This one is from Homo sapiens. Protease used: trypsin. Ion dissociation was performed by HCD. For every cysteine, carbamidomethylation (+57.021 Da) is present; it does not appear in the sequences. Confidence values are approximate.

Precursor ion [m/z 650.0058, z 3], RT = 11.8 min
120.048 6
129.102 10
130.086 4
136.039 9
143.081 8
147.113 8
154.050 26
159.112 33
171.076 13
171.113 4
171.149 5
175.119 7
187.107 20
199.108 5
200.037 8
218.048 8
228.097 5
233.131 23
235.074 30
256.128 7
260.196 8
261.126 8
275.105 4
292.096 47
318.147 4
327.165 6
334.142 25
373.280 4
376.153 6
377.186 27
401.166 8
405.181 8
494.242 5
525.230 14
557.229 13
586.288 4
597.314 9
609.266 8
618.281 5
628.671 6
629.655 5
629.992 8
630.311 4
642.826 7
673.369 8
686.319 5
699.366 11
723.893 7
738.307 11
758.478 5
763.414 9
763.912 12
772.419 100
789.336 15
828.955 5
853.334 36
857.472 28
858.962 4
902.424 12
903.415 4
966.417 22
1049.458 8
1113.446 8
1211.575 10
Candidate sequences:
- SM[+15.9949]GLPTSDEQKKQEILK (confidence 99%)
Molecular formula: C82H142N22O30S; Calculated mass: 1946.9983 Da; Mass error: -1.4 ppm; Matched intensity: 44%; Bonds covered: 9 of 16; Protein: Nuclear migration protein nudC (NUDC, Q9Y266); Stretches of unproven order: S1-M2, S7-K11, K12-E14
Labelled peaks:
* 147.11 = y1
* 260.20 = y2
* 373.28 = y3
* 758.48 = y6
* 673.37 = y11^2+
* 723.89 = y12^2+
* 772.42 = y13^2+
* 828.96 = y14^2+
* 857.47 = y15^2+
* 235.07 = b2
* 292.10 = b3
* 405.18 = b4
* 129.10 = y1-18
* 130.09 = y1-17
* 763.41 = y13-18^2+
* 763.91 = y13-17^2+
* 171.08 = b2-64
* 228.10 = b3-64
* 377.19 = a4
* 628.67 = p-64^3+
* 318.15 = internal M[+15.9949]GL
* 401.17 = internal PTSD